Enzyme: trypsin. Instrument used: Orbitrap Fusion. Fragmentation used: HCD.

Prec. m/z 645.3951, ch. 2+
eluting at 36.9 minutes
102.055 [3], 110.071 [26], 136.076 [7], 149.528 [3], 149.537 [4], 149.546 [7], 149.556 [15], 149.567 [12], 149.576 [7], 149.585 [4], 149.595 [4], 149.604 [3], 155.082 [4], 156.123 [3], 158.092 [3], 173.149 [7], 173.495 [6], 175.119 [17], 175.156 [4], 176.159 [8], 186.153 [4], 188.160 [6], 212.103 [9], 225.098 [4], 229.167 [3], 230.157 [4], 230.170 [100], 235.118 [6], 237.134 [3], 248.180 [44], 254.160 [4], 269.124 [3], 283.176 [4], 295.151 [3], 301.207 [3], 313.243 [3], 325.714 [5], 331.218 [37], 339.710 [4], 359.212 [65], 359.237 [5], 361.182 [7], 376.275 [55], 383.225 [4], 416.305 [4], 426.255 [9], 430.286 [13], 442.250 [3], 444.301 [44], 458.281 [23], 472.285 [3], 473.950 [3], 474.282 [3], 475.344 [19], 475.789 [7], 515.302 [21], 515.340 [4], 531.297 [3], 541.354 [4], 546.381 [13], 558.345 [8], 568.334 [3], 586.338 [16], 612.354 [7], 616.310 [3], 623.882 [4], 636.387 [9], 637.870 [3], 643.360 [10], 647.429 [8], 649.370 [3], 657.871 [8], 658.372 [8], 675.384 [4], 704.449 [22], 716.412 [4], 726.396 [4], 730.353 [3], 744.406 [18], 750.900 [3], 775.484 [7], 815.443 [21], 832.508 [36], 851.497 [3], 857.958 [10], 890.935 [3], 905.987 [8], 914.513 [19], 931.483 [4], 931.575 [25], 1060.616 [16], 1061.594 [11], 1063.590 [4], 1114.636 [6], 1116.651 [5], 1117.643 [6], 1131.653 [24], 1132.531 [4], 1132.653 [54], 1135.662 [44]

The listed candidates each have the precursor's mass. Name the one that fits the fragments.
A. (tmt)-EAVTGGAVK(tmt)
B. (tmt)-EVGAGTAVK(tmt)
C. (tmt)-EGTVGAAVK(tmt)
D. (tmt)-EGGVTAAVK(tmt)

Candidate B.

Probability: 99%
Peak annotations:
230.170	tag ion
359.212	b1
376.275	y1
331.218	a1
832.508	y7
931.575	y8
458.281	b2
704.449	y5
515.302	b3
815.443	b7
914.513	b8
475.344	y2
744.406	b6
586.338	b4
430.286	a2
546.381	y3
643.360	b5
636.387	prec-H2O^2
558.345	a4
647.429	y4
775.484	y6
716.412	a6
726.396	b6-H2O
568.334	b4-H2O
102.055	imm E